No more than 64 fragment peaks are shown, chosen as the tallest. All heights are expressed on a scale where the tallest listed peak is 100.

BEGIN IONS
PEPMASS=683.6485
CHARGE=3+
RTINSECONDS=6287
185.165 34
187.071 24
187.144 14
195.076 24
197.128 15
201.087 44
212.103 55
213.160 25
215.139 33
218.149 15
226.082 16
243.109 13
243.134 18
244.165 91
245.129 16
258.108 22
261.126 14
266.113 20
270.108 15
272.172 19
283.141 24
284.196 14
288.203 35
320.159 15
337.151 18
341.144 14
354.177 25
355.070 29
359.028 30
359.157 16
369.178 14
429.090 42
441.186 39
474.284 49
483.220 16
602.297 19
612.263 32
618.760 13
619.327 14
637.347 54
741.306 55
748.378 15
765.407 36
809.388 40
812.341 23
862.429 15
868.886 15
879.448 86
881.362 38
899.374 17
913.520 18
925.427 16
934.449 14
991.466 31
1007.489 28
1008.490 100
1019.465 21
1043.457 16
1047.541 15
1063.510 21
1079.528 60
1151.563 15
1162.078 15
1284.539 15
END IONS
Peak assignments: 288.20: y2 +IR, 474.28: y3 +W, 637.35: y4 +Y, 765.41: y5 +Q, 879.45: y6 +N, 1008.49: y7 +E, 1079.53: y8 +A, 212.10: b2 +NP, 283.14: b3 +A, 354.18: b4 +A, 483.22: b5 +E, 612.26: b6 +E, 741.31: b7 +E, 812.34: b8 +A, 899.37: b9 +S, 1284.54: b13, 748.38: y5-NH3, 862.43: y6-NH3, 991.47: y7-NH3, 195.08: b2-NH3, 266.11: b3-NH3, 337.15: b4-NH3, 881.36: b9-H2O, 201.09: AE internal, 243.11: NQ internal, 359.16: EASA internal, 369.18: PAAE internal
Suggested sequence: NPAAEEEASAAENQYWIR, probability 99%
Modified residues: none
Formula: C88H129N25O32
Calculated mass: 2047.9235 Da
Mass error: +0.1 ppm
Bonds covered: 15 of 17
Protein match: Uncharacterized protein (CT1920, Q8KB69)
Precursor neutral mass: 2047.924 Da

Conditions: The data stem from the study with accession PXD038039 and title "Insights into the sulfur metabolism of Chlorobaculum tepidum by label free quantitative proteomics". Sample species: Chlorobaculum tepidum TLS. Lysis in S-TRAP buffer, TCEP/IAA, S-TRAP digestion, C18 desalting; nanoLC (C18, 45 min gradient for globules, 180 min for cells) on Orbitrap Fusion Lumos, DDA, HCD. The sample: material: whole cell lysate; time: 40 hours post incubation. The sample was digested using trypsin. MS/MS fragmentation: HCD.